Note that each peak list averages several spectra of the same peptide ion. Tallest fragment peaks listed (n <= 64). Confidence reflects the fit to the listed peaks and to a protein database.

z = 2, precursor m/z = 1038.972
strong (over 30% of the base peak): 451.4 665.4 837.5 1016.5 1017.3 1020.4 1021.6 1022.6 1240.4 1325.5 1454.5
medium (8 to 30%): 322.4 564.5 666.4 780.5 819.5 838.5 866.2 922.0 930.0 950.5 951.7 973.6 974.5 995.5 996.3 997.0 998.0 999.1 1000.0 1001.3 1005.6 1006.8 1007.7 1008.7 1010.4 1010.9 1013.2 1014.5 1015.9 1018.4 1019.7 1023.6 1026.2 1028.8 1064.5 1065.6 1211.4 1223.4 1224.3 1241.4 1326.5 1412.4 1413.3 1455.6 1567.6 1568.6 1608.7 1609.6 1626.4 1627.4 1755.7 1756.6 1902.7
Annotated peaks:
322.4	y2
451.4	y3
564.5	y4
665.4	y5
780.5	y6
837.5	y7
950.5	y8
1064.5	y9
1211.4	y10
1325.5	y11
1454.5	y12
1567.6	y13
930.0	y15 2+
973.6	y16 2+
866.2	b7
1013.2	b8
1240.4	b10
1412.4	b12
1755.7	b15
1902.7	b16
995.5	b8-H2O
1223.4	b10-NH3
1608.7	b14-H2O
1609.6	b14-NH3
666.4	y5 isotope
838.5	y7 isotope
1065.6	y9 isotope
1224.3	b10-NH3 isotope
1241.4	b10 isotope
1326.5	y11 isotope
1413.3	b12 isotope
1455.6	y12 isotope
1568.6	y13 isotope
1756.6	b15 isotope
Peptide call: MSQYLENM(+15.99)NIGDTIEFR (99%)
Molecular formula: C88H137N23O31S2 | Monoisotopic mass: 2075.9292 Da | Explained intensity: 55% | Cleavages seen: 15 of 16 | Organism: Rattus norvegicus | Stretches of unproven order: Q3-Y4

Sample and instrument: Material from Rattus norvegicus was analysed. Fragmentation: CID. Fragment m/z values are accurate only to about 0.5.